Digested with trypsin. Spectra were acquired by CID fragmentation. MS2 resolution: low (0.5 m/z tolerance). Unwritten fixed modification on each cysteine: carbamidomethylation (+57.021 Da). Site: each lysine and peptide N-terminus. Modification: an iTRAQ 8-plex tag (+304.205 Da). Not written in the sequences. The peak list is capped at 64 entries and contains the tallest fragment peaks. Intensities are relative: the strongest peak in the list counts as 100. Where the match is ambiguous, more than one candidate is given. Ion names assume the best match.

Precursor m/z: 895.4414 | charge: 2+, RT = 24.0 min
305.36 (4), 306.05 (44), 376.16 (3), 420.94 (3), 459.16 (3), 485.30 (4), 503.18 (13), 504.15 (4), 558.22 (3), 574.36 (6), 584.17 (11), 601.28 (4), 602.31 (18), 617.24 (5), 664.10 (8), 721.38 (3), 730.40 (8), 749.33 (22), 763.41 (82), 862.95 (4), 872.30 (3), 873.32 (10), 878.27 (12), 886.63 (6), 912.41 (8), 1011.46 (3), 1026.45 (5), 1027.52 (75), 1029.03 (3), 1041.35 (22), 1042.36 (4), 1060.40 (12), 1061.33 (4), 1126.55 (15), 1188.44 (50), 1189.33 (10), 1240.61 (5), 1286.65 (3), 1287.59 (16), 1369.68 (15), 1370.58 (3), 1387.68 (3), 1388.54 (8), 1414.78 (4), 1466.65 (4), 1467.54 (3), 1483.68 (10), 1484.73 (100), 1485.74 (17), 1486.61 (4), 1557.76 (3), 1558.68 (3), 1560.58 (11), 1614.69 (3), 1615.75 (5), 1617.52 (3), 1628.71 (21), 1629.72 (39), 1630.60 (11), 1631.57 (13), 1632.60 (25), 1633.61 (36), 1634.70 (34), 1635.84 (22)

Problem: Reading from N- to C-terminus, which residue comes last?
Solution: R, that is, arginine.

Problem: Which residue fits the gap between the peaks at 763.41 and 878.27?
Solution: The two peaks differ by 114.86; this matches aspartate (D), residue mass 115.03.

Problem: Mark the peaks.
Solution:
| m/z | ion |
|---|---|
| 306.05 | y2 +MR |
| 664.10 | y5 +NED |
| 763.41 | y6 +V |
| 878.27 | y7 +D |
| 1041.35 | y8 +Y |
| 1188.44 | y9 +F |
| 1287.59 | y10 +V |
| 1388.54 | y11 +T |
| 503.18 | b2 +PT |
| 602.31 | b3 +V |
| 749.33 | b4 +F |
| 912.41 | b5 +Y |
| 1027.52 | b6 +D |
| 1126.55 | b7 +V |
| 1240.61 | b8 +N |
| 1369.68 | b9 +E |
| 1484.73 | b10 +D |
| 1615.75 | b11 +M |
| 485.30 | b2-H2O |
| 584.17 | b3-H2O |
| 1466.65 | b10-H2O |
| 574.36 | a3 |
| 721.38 | a4 |
| 504.15 | b2+i |
| 1042.36 | y8+i |
| 1189.33 | y9+i |
| 1467.54 | b10-H2O+i |
| 1485.74 | b10+i |

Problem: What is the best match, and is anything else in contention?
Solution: PTVFYDVNEDMR
Match confidence: 99%

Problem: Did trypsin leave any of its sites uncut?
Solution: It has none.

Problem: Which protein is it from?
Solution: Magnesium-activated aldehyde dehydrogenase, cytosolic (ALD6, P54115), residues 388 to 399.

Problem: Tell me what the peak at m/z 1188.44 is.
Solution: m/z 1188.44 is y9: the last 9 residues (FYDVNEDMR), charge 1+.